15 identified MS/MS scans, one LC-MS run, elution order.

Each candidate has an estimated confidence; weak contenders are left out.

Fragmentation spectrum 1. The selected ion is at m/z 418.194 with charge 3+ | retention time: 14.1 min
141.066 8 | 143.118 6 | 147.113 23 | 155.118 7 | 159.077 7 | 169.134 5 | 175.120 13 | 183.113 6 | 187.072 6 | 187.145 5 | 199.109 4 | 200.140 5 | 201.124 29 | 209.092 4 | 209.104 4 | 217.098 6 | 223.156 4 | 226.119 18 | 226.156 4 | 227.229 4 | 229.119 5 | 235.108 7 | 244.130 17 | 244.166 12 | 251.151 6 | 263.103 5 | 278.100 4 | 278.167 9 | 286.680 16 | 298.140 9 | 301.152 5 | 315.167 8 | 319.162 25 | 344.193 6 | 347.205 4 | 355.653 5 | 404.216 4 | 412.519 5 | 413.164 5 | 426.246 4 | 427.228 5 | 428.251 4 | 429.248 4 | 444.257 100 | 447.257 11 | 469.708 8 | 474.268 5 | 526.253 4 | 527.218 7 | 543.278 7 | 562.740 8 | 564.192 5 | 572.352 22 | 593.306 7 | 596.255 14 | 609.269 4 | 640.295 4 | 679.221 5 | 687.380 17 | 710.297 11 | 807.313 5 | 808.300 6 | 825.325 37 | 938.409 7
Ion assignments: 147.113 (y1); 319.162 (y3); 447.257 (y4); 596.255 (y5); 710.297 (y6); 355.653 (y6 2+); 825.325 (y7); 413.164 (y7 2+); 938.409 (y8); 469.708 (y8 2+); 527.218 (y9 2+); 562.740 (y10 2+); 200.140 (b2); 315.167 (b3); 428.251 (b4); 543.278 (b5); 244.130 (y2-H2O); 301.152 (y3-H2O); 429.248 (y4-H2O); 807.313 (y7-H2O); 808.300 (y7-NH3); 183.113 (b2-NH3); 298.140 (b3-NH3); 526.253 (b5-NH3); 640.295 (b6-NH3); 412.519 (parent-NH3 3+)
Best match: KADIDNC[+45.9877]KGDK, probability 0.90

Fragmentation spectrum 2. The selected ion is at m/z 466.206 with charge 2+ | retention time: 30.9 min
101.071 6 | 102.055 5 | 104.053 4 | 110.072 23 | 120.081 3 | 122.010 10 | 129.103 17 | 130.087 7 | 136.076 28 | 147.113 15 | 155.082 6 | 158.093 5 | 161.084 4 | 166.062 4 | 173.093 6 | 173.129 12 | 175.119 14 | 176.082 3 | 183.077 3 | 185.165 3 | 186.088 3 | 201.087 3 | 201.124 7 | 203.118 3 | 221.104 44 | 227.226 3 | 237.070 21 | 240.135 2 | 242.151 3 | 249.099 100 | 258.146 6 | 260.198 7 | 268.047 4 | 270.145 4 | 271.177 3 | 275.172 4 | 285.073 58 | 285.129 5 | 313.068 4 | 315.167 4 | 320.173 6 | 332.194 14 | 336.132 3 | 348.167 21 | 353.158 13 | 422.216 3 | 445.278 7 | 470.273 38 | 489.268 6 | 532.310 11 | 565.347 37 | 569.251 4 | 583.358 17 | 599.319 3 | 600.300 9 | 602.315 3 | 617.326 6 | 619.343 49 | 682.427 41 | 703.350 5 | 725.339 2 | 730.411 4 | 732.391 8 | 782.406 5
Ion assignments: 147.113 (y1); 275.172 (y2); 332.194 (y3); 445.278 (y4); 532.310 (y5); 619.343 (y6); 782.406 (y7); 313.068 (b2); 129.103 (y1-H2O); 130.087 (y1-NH3); 258.146 (y2-NH3); 315.167 (y3-NH3); 602.315 (y6-NH3); 122.010 (a1); 285.073 (a2); 101.071 (imm Q); 136.076 (imm Y)
Best match: C[+45.9877]YSSLGQK, probability 0.90

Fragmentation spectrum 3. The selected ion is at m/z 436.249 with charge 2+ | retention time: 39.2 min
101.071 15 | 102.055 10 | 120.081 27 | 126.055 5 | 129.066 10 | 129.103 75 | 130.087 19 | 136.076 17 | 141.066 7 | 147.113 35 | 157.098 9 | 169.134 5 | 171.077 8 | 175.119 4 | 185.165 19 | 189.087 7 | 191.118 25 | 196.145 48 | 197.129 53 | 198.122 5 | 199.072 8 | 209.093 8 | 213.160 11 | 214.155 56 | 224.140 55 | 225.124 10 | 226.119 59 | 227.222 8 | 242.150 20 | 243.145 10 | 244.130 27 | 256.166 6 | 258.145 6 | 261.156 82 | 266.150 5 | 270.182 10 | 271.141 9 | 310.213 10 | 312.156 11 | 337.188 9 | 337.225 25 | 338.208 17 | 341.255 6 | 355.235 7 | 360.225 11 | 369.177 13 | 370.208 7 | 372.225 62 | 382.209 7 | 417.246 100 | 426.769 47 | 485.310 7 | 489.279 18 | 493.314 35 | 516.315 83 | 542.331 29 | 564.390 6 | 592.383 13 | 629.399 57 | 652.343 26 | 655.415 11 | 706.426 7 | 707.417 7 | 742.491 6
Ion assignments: 147.113 (y1); 372.225 (y3); 485.310 (y4); 542.331 (y5); 655.415 (y6); 129.103 (y1-H2O); 130.087 (y1-NH3); 258.145 (y2-NH3); 199.072 (b2-H2O); 312.156 (b3-H2O); 369.177 (b4-H2O); 102.055 (a1); 189.087 (a2); 101.071 (imm Q)
Best match: ESLGLPQK, probability 0.98
Probably co-isolated: QLIVGVNK (2+), giving 242.150 (b2); 261.156 (y2); 355.235 (b3); 360.225 (y3); 417.246 (y4); 516.315 (y5); 629.399 (y6)

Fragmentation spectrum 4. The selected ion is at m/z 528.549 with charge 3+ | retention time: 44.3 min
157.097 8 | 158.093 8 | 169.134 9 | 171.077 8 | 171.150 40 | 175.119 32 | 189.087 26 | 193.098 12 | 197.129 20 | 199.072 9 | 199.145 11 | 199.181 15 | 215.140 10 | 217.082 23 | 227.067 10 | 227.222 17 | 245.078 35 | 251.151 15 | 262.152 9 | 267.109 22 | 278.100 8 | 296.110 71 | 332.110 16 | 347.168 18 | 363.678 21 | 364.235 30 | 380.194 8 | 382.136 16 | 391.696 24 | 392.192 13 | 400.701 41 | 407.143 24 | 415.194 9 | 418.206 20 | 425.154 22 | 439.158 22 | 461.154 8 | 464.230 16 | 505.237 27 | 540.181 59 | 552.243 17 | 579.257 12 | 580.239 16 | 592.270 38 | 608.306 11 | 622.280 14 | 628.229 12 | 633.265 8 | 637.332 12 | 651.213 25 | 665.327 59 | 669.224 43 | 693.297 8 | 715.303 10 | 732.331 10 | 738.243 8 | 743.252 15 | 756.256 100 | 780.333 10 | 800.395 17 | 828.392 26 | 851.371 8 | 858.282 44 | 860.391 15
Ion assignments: 296.110 (y2); 425.154 (y3); 540.181 (y4); 669.224 (y5); 756.256 (y6); 364.235 (b3); 608.306 (b5); 665.327 (b6); 828.392 (b7); 278.100 (y2-H2O); 407.143 (y3-H2O); 651.213 (y5-H2O); 738.243 (y6-H2O); 199.181 (a2); 637.332 (a6); 800.395 (a7); 332.110 (internal SED); 380.194 (internal IHE); 382.136 (internal HED); 439.158 (internal HEDG); 461.154 (internal SEDE)
Best match: IIHEDGYSEDEC[+45.9877]K, probability 0.90

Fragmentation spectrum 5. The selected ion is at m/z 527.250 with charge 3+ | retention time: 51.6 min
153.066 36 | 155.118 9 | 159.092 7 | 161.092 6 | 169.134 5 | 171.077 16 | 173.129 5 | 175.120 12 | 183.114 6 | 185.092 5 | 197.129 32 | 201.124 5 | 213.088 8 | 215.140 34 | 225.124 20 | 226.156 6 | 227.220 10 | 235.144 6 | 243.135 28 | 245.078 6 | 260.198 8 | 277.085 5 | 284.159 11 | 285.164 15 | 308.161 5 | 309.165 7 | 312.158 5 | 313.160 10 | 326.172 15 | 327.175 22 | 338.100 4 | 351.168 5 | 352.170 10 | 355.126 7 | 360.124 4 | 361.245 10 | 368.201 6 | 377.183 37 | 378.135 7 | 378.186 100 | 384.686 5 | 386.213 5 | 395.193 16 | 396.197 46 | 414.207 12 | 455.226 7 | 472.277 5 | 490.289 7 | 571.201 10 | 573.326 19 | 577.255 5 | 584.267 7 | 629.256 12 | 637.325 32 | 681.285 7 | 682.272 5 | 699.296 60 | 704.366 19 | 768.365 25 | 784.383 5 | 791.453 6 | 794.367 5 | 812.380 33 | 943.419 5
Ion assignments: 260.198 (y2); 361.245 (y3); 490.289 (y4); 637.325 (y5); 768.365 (y6); 384.686 (y6 2+); 226.156 (b2); 455.226 (b4); 584.267 (b5); 699.296 (b6); 812.380 (b7); 943.419 (b8); 472.277 (y4-H2O); 573.326 (y5-CH4SO); 704.366 (y6-CH4SO); 681.285 (b6-H2O); 682.272 (b6-NH3); 794.367 (b7-H2O); 784.383 (a7); 360.124 (internal M[Oxidation]ET-H2O); 378.135 (internal M[Oxidation]ET); 571.201 (internal PNDED)
Best match: KPNDEDLMM[Oxidation]ETLK, probability 0.99

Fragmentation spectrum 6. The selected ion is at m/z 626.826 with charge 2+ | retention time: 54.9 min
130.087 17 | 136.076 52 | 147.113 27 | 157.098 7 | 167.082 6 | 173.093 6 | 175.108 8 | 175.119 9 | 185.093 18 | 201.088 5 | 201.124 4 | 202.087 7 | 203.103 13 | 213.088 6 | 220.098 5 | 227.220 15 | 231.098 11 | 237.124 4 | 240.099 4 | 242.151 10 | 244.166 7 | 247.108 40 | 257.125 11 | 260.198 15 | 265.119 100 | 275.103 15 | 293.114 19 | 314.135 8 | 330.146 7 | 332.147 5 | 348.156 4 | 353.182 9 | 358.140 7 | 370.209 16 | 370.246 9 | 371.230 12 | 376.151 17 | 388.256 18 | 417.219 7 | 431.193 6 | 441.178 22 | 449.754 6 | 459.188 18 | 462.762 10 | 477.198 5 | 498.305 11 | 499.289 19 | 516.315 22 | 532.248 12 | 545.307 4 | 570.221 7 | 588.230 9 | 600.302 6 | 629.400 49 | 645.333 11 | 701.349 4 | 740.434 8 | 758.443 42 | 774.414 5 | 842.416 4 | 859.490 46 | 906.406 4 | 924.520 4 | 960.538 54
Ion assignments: 147.113 (y1); 260.198 (y2); 388.256 (y3); 516.315 (y4); 629.400 (y5); 758.443 (y6); 859.490 (y7); 960.538 (y8); 293.114 (b2); 130.087 (y1-NH3); 370.246 (y3-H2O); 371.230 (y3-NH3); 498.305 (y4-H2O); 499.289 (y4-NH3); 740.434 (y6-H2O); 275.103 (b2-H2O); 376.151 (b3-H2O); 477.198 (b4-H2O); 265.119 (a2); 175.108 (internal TT-CO); 185.093 (internal TT-H2O); 203.103 (internal TT); 213.088 (internal TE-H2O); 231.098 (internal TE); 242.151 (internal IQ); 257.125 (internal QQ); 314.135 (internal TTE-H2O); 332.147 (internal TTE); 370.209 (internal IQQ); 136.076 (imm Y)
Best match: EYTTEIQQLK, probability 0.99

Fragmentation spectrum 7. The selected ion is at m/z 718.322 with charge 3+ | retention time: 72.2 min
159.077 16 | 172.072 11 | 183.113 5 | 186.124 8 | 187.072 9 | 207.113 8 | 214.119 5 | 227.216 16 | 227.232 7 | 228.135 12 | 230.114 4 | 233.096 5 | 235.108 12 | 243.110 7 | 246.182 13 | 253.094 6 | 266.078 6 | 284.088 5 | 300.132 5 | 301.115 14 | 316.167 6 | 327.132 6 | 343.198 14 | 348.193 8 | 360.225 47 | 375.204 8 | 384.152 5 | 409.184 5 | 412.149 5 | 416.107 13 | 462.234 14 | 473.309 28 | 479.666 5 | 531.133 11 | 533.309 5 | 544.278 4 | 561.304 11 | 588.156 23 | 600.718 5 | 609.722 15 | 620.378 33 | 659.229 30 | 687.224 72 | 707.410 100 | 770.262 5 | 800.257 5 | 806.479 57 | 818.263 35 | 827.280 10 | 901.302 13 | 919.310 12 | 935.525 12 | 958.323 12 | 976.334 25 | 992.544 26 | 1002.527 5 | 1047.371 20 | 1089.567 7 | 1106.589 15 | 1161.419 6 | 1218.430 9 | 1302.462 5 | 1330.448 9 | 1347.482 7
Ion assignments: 246.182 (y2); 360.225 (y3); 473.309 (y4); 620.378 (y5); 707.410 (y6); 806.479 (y7); 935.525 (y8); 992.544 (y9); 1106.589 (y10); 416.107 (b3); 531.133 (b4); 588.156 (b5); 687.224 (b6); 818.263 (b7); 919.310 (b8); 976.334 (b9); 1047.371 (b10); 1161.419 (b11); 1218.430 (b12); 609.722 (b12 2+); 1347.482 (b13); 343.198 (y3-NH3); 1089.567 (y10-NH3); 800.257 (b7-H2O); 901.302 (b8-H2O); 958.323 (b9-H2O); 479.666 (b9-H2O 2+); 600.718 (b12-H2O 2+); 1330.448 (b13-NH3); 659.229 (a6); 159.077 (internal TG); 172.072 (internal NG); 186.124 (internal NV-CO); 187.072 (internal GE); 207.113 (internal SF-CO); 214.119 (internal NV); 228.135 (internal IN); 230.114 (internal TGA); 233.096 (internal MT); 235.108 (internal SF); 243.110 (internal GAN); 253.094 (internal HD); 300.132 (internal GANG); 301.115 (internal NGE); 348.193 (internal SFI); 375.204 (internal FIN); 409.184 (internal HDGV); 462.234 (internal SFIN)
Best match: C[+45.9877]EHDGVMTGANGEVSFINVK, probability 0.90

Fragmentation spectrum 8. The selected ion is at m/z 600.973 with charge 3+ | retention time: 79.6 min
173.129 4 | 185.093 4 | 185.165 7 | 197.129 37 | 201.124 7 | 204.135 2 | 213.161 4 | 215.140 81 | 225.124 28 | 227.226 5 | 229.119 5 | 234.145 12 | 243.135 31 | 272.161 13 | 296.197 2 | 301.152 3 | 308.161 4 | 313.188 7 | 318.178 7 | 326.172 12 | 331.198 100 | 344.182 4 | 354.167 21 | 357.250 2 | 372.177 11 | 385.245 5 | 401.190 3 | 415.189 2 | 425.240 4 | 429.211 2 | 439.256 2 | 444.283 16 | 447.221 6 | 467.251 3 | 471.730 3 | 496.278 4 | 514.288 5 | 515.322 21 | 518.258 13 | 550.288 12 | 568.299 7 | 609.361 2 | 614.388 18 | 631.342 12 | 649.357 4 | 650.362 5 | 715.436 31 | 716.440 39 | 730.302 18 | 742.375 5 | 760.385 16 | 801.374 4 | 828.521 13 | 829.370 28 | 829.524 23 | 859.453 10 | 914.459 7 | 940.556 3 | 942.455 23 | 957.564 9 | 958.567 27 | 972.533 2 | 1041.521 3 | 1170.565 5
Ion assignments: 204.135 (y2); 318.178 (y3); 447.221 (y4); 518.258 (y5); 631.342 (y6); 760.385 (y7); 859.453 (y8); 972.533 (y9); 730.302 (b6); 829.370 (b7); 942.455 (b8); 471.730 (b8 2+); 1041.521 (b9); 1170.565 (b10); 742.375 (b13 2+); 301.152 (y3-NH3); 429.211 (y4-H2O); 801.374 (a7); 914.459 (a8)
Best match: EERGEEVLVELAENGK, probability 0.99
Probably co-isolated: ELELTVALPSK (2+), giving 234.145 (y2); 243.135 (b2); 331.198 (y3); 372.177 (b3); 444.283 (y4); 515.322 (y5); 614.388 (y6); 715.436 (y7); 828.521 (y8); 957.564 (y9)

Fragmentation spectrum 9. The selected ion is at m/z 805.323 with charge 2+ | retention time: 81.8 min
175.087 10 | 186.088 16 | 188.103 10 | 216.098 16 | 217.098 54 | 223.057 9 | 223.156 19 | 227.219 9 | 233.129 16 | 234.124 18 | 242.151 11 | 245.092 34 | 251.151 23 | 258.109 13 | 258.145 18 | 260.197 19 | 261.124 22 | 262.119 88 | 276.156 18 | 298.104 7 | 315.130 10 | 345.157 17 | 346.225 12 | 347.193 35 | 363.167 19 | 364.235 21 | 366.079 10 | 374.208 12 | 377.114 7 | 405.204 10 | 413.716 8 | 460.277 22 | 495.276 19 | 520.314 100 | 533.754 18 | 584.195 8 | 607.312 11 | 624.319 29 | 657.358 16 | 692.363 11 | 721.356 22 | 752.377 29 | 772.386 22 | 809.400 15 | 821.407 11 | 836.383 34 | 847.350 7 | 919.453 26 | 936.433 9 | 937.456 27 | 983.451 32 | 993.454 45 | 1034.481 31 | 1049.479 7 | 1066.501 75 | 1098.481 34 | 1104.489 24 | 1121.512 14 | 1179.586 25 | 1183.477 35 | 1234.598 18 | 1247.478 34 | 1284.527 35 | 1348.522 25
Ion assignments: 276.156 (y2); 347.193 (y3); 460.277 (y4); 607.312 (y5); 721.356 (y6); 836.383 (y7); 983.451 (y8); 1098.481 (y9); 1247.478 (y10); 1348.522 (y11); 262.119 (b2); 363.167 (b3); 258.145 (y2-H2O); 657.358 (y6-CH4SO); 772.386 (y7-CH4SO); 919.453 (y8-CH4SO); 1034.481 (y9-CH4SO); 1183.477 (y10-CH4SO); 1284.527 (y11-CH4SO); 245.092 (b2-NH3); 345.157 (b3-H2O); 234.124 (a2); 366.079 (internal TC[+45.9877]D); 377.114 (internal DNM[+15.9949])
Best match: FNTC[+45.9877]DFDNM[+15.9949]LAEK, probability 0.90
Probably co-isolated: HIIMEQGQEILQGDEGDPYLK (3+), giving 251.151 (b2); 260.197 (y2); 364.235 (b3); 495.276 (b4); 520.314 (y4); 624.319 (b5); 692.363 (y6); 752.377 (b6); 809.400 (b7); 821.407 (y7); 936.433 (y8); 937.456 (b8); 993.454 (y9); 1066.501 (b9); 1121.512 (y10); 1179.586 (b10); 1234.598 (y11)

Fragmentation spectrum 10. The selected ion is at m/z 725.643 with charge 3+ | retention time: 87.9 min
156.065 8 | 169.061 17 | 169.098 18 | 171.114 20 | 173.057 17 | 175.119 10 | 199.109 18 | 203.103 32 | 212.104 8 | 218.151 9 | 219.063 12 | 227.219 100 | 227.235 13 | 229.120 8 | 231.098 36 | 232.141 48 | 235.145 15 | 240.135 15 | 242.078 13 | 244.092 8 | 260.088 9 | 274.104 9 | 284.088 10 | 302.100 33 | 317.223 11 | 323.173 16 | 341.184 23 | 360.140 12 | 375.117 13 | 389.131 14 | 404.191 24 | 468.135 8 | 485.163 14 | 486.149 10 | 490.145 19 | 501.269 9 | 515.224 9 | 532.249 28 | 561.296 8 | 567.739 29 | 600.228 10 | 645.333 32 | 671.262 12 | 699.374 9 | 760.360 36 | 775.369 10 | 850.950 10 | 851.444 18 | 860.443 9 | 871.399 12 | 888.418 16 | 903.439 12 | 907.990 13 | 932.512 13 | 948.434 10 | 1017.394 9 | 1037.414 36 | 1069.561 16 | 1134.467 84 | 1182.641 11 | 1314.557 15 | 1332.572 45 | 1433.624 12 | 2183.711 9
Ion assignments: 175.119 (y1); 232.141 (y2); 404.191 (y4); 532.249 (y5); 645.333 (y6); 323.173 (y6 2+); 760.360 (y7); 888.418 (y8); 1037.414 (y9); 1134.467 (y10); 567.739 (y10 2+); 1332.572 (y12); 1433.624 (y13); 302.100 (b3); 389.131 (b4); 600.228 (b6); 671.262 (b7); 515.224 (y5-NH3); 871.399 (y8-NH3); 1314.557 (y12-H2O); 169.061 (b2-H2O); 284.088 (b3-H2O); 485.163 (b5-H2O); 486.149 (b5-NH3); 274.104 (a3); 169.098 (internal PA); 171.114 (internal TP-CO); 173.057 (internal GD); 199.109 (internal TP); 212.104 (internal NP); 229.120 (internal DI); 240.135 (internal PAA); 242.078 (internal GDS-H2O); 244.092 (internal QD); 260.088 (internal GDS); 341.184 (internal PAAT); 375.117 (internal PC[+45.9877]Q); 490.145 (internal PC[+45.9877]QD)
Best match: [+42.0106]-SGDSNPAATPTPC[+45.9877]QDIQGDGR, probability 0.90

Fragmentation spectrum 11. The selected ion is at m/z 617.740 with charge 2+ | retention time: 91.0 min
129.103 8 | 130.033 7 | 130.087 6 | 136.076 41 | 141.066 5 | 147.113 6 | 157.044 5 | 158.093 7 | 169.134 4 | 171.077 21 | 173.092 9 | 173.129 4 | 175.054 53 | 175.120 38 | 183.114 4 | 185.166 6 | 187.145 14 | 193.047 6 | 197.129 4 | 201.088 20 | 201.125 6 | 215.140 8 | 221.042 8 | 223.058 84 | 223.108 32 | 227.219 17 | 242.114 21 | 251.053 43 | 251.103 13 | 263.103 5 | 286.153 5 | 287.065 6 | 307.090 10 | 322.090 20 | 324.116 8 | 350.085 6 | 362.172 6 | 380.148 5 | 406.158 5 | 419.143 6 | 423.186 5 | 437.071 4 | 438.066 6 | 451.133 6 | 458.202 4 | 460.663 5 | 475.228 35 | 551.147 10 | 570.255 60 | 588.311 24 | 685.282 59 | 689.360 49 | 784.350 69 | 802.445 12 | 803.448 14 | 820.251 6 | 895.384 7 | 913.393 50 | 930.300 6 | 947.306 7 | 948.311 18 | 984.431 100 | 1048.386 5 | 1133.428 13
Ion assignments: 175.120 (y1); 324.116 (y2); 423.186 (y3); 570.255 (y4); 685.282 (y5); 784.350 (y6); 913.393 (y7); 984.431 (y8); 1133.428 (y9); 251.053 (b2); 322.090 (b3); 451.133 (b4); 158.093 (y1-NH3); 307.090 (y2-NH3); 406.158 (y3-NH3); 895.384 (y7-H2O); 223.058 (a2); 173.092 (internal AE-CO); 193.047 (internal C[+45.9877]A-CO); 201.088 (internal AE); 221.042 (internal C[+45.9877]A); 263.103 (internal DF); 350.085 (internal C[+45.9877]AE); 362.172 (internal VDF)
Best match: TC[+45.9877]AEVDFVC[+45.9877]R, probability 0.90

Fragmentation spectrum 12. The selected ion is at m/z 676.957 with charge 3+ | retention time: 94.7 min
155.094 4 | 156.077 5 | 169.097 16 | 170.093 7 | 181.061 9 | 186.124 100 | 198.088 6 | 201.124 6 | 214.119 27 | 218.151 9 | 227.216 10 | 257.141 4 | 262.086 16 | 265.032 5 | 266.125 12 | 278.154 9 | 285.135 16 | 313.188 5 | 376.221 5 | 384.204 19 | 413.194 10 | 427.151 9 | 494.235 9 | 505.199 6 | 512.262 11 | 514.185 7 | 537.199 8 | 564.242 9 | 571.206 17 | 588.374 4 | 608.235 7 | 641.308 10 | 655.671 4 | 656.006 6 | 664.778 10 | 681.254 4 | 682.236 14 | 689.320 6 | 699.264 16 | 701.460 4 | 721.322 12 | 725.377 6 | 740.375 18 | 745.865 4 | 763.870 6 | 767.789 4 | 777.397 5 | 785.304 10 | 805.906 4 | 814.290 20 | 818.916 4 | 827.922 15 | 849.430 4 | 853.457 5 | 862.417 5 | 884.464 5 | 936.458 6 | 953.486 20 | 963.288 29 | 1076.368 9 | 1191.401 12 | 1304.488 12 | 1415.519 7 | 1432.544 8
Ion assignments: 278.154 (y2); 427.151 (y3); 514.185 (y4); 571.206 (y5); 699.264 (y6); 814.290 (y7); 963.288 (y8); 1076.368 (y9); 1191.401 (y10); 1304.488 (y11); 1432.544 (y12); 785.304 (y13 2+); 214.119 (b2); 313.188 (b3); 725.377 (b6); 953.486 (b8); 681.254 (y6-H2O); 682.236 (y6-NH3); 1415.519 (y12-NH3); 936.458 (b8-NH3); 721.322 (b12-NH3 2+); 186.124 (a2); 257.141 (internal FH-CO); 265.032 (internal C[+45.9877]D); 266.125 (internal HQ); 285.135 (internal FH); 384.204 (internal VFH); 413.194 (internal FHQ); 494.235 (internal HQLD); 512.262 (internal VFHQ)
Best match: NVVFHQLDIC[+45.9877]DQGSC[+45.9877]MK, probability 0.90

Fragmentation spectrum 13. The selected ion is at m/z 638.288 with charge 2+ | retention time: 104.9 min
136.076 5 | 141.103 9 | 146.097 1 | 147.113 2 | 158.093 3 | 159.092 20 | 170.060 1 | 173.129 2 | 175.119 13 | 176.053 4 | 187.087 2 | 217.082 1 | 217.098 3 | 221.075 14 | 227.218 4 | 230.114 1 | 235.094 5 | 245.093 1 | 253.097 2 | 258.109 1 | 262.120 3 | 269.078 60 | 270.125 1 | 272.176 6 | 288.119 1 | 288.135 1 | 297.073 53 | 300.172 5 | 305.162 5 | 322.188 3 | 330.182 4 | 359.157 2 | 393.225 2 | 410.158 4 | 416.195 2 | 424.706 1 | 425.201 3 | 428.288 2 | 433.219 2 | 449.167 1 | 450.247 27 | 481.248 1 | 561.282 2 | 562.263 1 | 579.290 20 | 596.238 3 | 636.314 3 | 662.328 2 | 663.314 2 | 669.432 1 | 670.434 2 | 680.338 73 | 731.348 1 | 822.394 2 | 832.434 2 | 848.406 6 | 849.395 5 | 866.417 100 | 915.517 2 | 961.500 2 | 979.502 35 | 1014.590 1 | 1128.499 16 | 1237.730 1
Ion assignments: 175.119 (y1); 322.188 (y2); 393.225 (y3); 450.247 (y4); 579.290 (y5); 680.338 (y6); 866.417 (y7); 979.502 (y8); 1128.499 (y9); 297.073 (b2); 410.158 (b3); 596.238 (b4); 158.093 (y1-NH3); 305.162 (y2-NH3); 433.219 (y4-NH3); 561.282 (y5-H2O); 562.263 (y5-NH3); 662.328 (y6-H2O); 663.314 (y6-NH3); 848.406 (y7-H2O); 849.395 (y7-NH3); 424.706 (y7-H2O 2+); 425.201 (y7-NH3 2+); 961.500 (y8-H2O); 481.248 (y8-H2O 2+); 269.078 (a2); 258.109 (internal EGA); 270.125 (internal WT-H2O); 272.176 (internal IW-CO); 288.119 (internal TEG); 288.135 (internal WT); 300.172 (internal IW); 359.157 (internal TEGA); 449.167 (internal C[+45.9877]IW); 159.092 (imm W)
Best match: FC[+45.9877]IWTEGAFR, probability 0.90

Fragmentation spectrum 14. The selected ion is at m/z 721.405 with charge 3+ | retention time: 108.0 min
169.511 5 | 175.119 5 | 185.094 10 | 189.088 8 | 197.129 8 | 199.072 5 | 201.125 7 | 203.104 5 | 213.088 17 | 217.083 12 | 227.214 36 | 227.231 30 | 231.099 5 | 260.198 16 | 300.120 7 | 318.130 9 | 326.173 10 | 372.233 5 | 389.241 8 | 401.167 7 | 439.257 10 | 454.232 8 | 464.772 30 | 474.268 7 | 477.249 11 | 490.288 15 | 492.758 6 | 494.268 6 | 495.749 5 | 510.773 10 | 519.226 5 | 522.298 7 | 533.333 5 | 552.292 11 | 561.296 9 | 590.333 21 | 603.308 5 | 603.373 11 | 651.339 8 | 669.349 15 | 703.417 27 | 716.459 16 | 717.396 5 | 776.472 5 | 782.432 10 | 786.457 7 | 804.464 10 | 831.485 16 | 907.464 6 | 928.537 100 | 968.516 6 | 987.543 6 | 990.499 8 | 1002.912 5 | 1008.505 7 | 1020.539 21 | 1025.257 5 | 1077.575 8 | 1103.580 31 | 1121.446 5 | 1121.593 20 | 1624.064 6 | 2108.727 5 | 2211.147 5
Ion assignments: 260.198 (y2); 389.241 (y3); 490.288 (y4); 603.373 (y5); 716.459 (y6); 831.485 (y7); 928.537 (y8); 464.772 (y8 2+); 477.249 (b4); 590.333 (b5); 703.417 (b6); 804.464 (b7); 1020.539 (b9); 510.773 (b9 2+); 1121.593 (b10); 561.296 (b10 2+); 786.457 (b7-H2O); 1103.580 (b10-H2O); 552.292 (b10-H2O 2+); 776.472 (a7); 185.094 (internal PD-CO); 189.088 (internal TD-CO); 199.072 (internal TD-H2O); 203.104 (internal TT); 213.088 (internal PD); 217.083 (internal TD); 231.099 (internal TE); 300.120 (internal TTD-H2O); 318.130 (internal TTD); 326.173 (internal LPD); 439.257 (internal LPDL); 669.349 (internal PDLLTE)
Best match: LPEHLITTDTLPDLLTEIK, probability 0.99

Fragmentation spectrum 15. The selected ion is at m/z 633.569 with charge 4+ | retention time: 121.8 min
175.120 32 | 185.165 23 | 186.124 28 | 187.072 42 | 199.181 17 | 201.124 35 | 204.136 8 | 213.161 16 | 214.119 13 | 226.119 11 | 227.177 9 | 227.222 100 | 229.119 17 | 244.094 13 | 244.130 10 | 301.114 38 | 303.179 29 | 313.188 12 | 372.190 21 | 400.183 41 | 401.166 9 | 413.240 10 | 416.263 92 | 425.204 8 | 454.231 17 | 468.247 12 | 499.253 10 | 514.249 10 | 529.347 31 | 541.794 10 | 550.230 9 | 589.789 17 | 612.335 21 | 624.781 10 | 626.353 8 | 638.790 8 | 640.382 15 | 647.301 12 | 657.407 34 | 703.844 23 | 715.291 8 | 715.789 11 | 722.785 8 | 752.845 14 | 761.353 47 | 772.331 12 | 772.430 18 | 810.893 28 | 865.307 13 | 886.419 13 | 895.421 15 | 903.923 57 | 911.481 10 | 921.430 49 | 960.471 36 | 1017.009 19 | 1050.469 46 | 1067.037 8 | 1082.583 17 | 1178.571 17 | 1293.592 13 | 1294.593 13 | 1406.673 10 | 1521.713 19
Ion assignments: 175.120 (y1); 303.179 (y2); 416.263 (y3); 529.347 (y4); 657.407 (y5); 772.430 (y6); 921.430 (y7); 1050.469 (y8); 1178.571 (y9); 589.789 (y9 2+); 1293.592 (y10); 647.301 (y10 2+); 1406.673 (y11); 703.844 (y11 2+); 1521.713 (y12); 761.353 (y12 2+); 810.893 (y13 2+); 903.923 (y15 2+); 960.471 (y16 2+); 1017.009 (y17 2+); 187.072 (b2); 301.114 (b3); 400.183 (b4); 499.253 (b5); 612.335 (b6); 911.481 (b9); 640.382 (y5-NH3); 638.790 (y10-NH3 2+); 752.845 (y12-NH3 2+); 895.421 (y15-NH3 2+); 372.190 (a4); 185.165 (internal VL-CO); 186.124 (internal NV-CO); 199.181 (internal LL-CO); 201.124 (internal EV-CO); 213.161 (internal VL); 214.119 (internal NV); 227.177 (internal LL); 229.119 (internal EV); 244.094 (internal EN); 244.130 (internal DK); 313.188 (internal NVV); 401.166 (internal GEVD); 413.240 (internal LLGE); 1294.593 (y10 13C)
Best match: GENVVLLGEVDLDKEC[+45.9877]DQILQR, probability 0.90

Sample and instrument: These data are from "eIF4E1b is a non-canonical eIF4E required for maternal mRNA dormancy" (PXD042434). Organism: Danio rerio. The study asks how the germline-specific cap-binding protein eIF4E1b stores and represses maternal mRNAs in zebrafish. Interaction partners were identified by anti-GFP immunoprecipitation with mass spectrometry from oocytes and embryos expressing GFP-tagged eIF4E1b or eIF4E1c, with wild-type lysates as bead controls. TMT proteomics of embryo stages and proteomics of mutant gonads were also performed. The enzyme used for digestion was trypsin. For these spectra the fragmentation method was HCD.